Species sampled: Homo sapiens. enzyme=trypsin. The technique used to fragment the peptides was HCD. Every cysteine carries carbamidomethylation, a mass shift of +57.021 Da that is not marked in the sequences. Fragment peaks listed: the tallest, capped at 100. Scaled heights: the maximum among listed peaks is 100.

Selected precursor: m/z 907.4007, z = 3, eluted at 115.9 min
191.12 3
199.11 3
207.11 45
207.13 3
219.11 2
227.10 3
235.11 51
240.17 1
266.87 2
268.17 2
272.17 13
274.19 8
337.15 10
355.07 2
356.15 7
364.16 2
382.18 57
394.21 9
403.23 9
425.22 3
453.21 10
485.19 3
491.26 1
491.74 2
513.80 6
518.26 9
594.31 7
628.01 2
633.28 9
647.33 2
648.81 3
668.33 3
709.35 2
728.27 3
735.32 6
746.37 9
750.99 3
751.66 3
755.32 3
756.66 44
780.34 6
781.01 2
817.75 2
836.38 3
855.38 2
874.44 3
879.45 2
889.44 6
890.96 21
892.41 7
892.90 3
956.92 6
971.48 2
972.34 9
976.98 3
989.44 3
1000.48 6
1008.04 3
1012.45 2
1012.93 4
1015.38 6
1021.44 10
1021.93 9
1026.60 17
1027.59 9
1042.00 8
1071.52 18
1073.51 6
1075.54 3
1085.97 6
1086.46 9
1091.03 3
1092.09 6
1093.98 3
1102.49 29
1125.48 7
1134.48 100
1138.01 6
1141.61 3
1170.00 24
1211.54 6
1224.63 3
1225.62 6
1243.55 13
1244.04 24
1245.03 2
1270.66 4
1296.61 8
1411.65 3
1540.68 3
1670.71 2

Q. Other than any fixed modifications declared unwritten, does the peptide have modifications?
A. Yes, report oxidation on M15.

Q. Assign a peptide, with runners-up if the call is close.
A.
1. SFFAPEEENEEDFQM(ox)KIDDEVR | 99%

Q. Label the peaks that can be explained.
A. {"274.19": "y2 +VR", "403.23": "y3 +E", "518.26": "y4 +D", "633.28": "y5 +D", "746.37": "y6 +I", "1296.61": "y10", "648.81": "y10 2+", "1411.65": "y11 +D", "1540.68": "y12 +E", "956.92": "y15 2+ +ENE", "1021.44": "y16 2+ +E", "1085.97": "y17 2+ +E", "1134.48": "y18 2+ +P", "1170.00": "y19 2+ +A", "780.34": "y19 3+", "1243.55": "y20 2+ +F", "235.11": "b2 +SF", "382.18": "b3 +F", "453.21": "b4 +A", "989.44": "y16-CH4SO 2+", "1012.93": "y16-NH3 2+", "1102.49": "y18-CH4SO 2+", "1125.48": "y18-H2O 2+", "1138.01": "y19-CH4SO 2+", "1211.54": "y20-CH4SO 2+", "364.16": "b3-H2O", "207.11": "a2", "425.22": "a4", "191.12": "internal FA-CO", "199.11": "internal PE-CO", "219.11": "internal FA", "227.10": "internal PE", "356.15": "internal PEE", "485.19": "internal PEEE"}